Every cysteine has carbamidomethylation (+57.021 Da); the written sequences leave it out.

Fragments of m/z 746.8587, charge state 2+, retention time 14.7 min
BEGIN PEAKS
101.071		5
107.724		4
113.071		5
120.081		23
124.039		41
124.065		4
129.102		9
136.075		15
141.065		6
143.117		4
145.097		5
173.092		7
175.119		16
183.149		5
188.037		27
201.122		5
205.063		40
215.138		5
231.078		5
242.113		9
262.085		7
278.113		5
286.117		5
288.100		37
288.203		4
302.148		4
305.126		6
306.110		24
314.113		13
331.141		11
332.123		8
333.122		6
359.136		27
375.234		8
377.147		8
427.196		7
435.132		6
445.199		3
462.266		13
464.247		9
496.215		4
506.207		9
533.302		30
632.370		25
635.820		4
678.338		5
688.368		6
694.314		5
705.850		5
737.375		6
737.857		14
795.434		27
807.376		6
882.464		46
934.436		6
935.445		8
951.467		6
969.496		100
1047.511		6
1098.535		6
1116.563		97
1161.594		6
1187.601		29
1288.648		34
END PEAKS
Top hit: GM[Oxidation]TAFSSYVASSLR, 99%
Monoisotopic mass: 1491.7028 Da
Cleavages seen: 12 of 13
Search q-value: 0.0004
Organism: Dictyostelium discoideum
Precursor neutral mass: 1491.703 Da
Residues the ladder does not order: G1-M2
Fragment annotation: 120.081 is immonium F | 136.075 is immonium Y | 141.065 is b2-CH4SO | 145.097 is int TA-CO | 173.092 is int TA | 175.119 is y1 | 201.122 is int SL | 205.063 is b2 | 242.113 is b3-CH4SO | 278.113 is a3 | 288.100 is b3-H2O | 288.203 is y2 | 306.110 is b3 | 359.136 is b4-H2O | 375.234 is y3 | 377.147 is b4 | 462.266 is y4 | 506.207 is b5-H2O | 533.302 is y5 | 632.370 is y6 | 635.820 is y12-H2O++ | 737.857 is precursor-H2O++ | 795.434 is y7 | 882.464 is y8 | 969.496 is y9 | 1116.563 is y10 | 1187.601 is y11 | 1288.648 is y12

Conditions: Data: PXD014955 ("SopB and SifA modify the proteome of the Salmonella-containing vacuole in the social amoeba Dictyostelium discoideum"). The study covers Dictyostelium discoideum and Salmonella enterica subsp. enterica serovar Typhimurium str. 14028S. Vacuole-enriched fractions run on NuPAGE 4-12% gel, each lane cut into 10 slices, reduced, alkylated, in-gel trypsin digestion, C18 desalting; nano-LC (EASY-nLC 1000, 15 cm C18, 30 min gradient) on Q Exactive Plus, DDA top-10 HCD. Sample conditions: fraction: gel slice 3. enzyme=trypsin. The fragments were produced by HCD.